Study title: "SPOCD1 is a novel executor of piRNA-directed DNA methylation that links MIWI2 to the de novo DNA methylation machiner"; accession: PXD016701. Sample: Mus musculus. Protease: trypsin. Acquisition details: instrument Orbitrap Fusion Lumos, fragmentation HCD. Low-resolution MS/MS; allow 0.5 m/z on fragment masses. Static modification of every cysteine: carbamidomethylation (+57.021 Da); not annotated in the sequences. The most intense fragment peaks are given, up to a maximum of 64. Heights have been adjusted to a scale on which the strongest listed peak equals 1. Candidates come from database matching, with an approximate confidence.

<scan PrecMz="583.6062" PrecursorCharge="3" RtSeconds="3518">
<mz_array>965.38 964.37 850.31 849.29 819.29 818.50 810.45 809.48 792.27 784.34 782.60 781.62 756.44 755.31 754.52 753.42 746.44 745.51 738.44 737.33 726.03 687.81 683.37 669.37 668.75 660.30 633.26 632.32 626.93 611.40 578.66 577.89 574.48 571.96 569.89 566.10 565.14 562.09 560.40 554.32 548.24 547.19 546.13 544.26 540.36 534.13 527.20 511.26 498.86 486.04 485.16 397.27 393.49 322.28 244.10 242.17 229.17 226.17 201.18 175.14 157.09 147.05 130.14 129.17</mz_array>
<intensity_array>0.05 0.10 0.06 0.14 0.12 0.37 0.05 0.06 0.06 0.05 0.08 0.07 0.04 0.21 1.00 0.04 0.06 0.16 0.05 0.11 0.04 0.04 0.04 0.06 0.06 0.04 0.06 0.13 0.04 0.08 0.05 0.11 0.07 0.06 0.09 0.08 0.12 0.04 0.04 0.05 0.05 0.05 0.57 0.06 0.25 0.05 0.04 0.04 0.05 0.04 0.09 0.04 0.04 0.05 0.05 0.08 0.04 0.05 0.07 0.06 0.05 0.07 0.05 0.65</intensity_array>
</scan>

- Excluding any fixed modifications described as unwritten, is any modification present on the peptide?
  Modifications to report: none.

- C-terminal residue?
  Residue: arginine (R).

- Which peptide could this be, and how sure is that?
  IKGNDKEDGCFYFR (99%)

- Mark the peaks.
  y1 = 175.14, y2 = 322.28, y3 = 485.16, y4 = 632.32, y5 = 792.27, y6 = 849.29, y7 = 964.37, y9^2+ = 611.40, y10^2+ = 668.75, y12^2+ = 754.52, y13^2+ = 818.50, y13^3+ = 546.13, b2 = 242.17, y1-H2O = 157.09, y12-H2O^2+ = 745.51, b5-NH3 = 511.26, prec-H2O^3+ = 577.89, y4 13C = 633.26, y6 13C = 850.31, y7 13C = 965.38

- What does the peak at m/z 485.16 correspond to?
  m/z 485.16 corresponds to y3, i.e. the last 3 residues (YFR), charge 1+.

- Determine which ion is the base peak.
  mz=754.52; ion=y12^2+; description=the last 12 residues (GNDKEDGCFYFR), charge 2+

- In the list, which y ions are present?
  y1, y2, y3, y4, y5, y6, y7, y9, y10, y12 and y13.

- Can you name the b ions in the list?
  b2.